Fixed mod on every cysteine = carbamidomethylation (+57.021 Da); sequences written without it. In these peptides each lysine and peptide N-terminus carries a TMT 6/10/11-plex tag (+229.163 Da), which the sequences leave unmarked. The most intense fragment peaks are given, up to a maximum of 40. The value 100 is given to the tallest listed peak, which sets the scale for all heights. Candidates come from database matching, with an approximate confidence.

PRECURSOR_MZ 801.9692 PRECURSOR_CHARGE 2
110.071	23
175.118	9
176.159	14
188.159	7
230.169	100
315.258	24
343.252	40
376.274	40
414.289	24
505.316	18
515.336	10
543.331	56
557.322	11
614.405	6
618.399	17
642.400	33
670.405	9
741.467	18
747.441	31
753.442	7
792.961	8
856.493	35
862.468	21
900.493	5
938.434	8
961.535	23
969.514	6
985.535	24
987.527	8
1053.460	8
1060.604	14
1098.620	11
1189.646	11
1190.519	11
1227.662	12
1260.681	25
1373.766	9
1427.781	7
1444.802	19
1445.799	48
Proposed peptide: LAEVVDELEK [confident]
Molecular formula: C66[13C]8H125N13[15N]2O23 | Precursor error: -2.7 ppm | Bond coverage: 9 of 9 | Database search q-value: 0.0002 | From protein: Ethylmalonyl-CoA decarboxylase (NEMVEDRAFT_v1g227269, A7SJU2) | Measured neutral mass: 1601.924 Da | Residues whose order the peaks leave open: none
Annotation:
110.071	23 unassigned
175.118	9 unassigned
176.159	14 unassigned
188.159	7 unassigned
230.169	100 intact tag
315.258	24 a1
343.252	40 b1
376.274	40 y1
414.289	24 b2
505.316	18 y2
515.336	10 a3
543.331	56 b3
557.322	11 unassigned
614.405	6 a4
618.399	17 y3
642.400	33 b4
670.405	9 unassigned
741.467	18 b5
747.441	31 y4
753.442	7 unassigned
792.961	8 parent-H2O 2+
856.493	35 b6
862.468	21 y5
900.493	5 unassigned
938.434	8 unassigned
961.535	23 y6
969.514	6 unassigned
985.535	24 b7
987.527	8 unassigned
1053.460	8 unassigned
1060.604	14 y7
1098.620	11 b8
1189.646	11 y8
1190.519	11 unassigned
1227.662	12 b9
1260.681	25 y9
1373.766	9 unassigned
1427.781	7 unassigned
1444.802	19 unassigned
1445.799	48 unassigned

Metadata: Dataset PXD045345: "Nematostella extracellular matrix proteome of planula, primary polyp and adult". The specimen is from Nematostella vectensis. Conditions of this sample: material: decellularized mesoglea (extracellular matrix). Proteolytic enzyme: trypsin. Instrument | Q Exactive.